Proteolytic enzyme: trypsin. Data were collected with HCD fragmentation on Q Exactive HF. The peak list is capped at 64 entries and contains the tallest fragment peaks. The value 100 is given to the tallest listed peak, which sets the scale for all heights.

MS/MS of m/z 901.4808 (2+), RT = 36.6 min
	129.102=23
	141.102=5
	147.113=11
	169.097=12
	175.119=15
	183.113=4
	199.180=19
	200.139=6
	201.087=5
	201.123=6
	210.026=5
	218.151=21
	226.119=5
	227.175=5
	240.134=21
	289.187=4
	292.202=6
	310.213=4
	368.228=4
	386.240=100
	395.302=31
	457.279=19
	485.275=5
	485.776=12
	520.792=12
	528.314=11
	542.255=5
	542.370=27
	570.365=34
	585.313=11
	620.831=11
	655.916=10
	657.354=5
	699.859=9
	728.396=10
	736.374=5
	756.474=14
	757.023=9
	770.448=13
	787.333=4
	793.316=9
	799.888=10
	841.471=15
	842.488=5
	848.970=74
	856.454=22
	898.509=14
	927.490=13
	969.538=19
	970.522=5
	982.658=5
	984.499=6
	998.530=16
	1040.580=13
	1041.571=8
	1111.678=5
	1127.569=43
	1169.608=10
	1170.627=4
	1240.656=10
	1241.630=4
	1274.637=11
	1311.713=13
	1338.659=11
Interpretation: LLMIFEAEGAAQAAPAAK (fairly confident)
Mods: none; Elemental formula: C81H132N20O24S; Monoisotopic mass: 1800.9444 Da; Precursor mass error: +1.5 ppm; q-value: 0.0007; Neutral mass: 1800.947 Da; Residues whose order the peaks leave open: M3-A7, E8-Q12
Fragment assignments: y1-H2O 129.102, y1 147.113, a2 199.180, y2-H2O 200.139, y2-NH3 201.123, y2 218.151, b2 227.175, internal AAP 240.134, y3 289.187, y4-H2O 368.228, y4 386.240, y5 457.279, y6 528.314, y11 984.499, b12 1274.637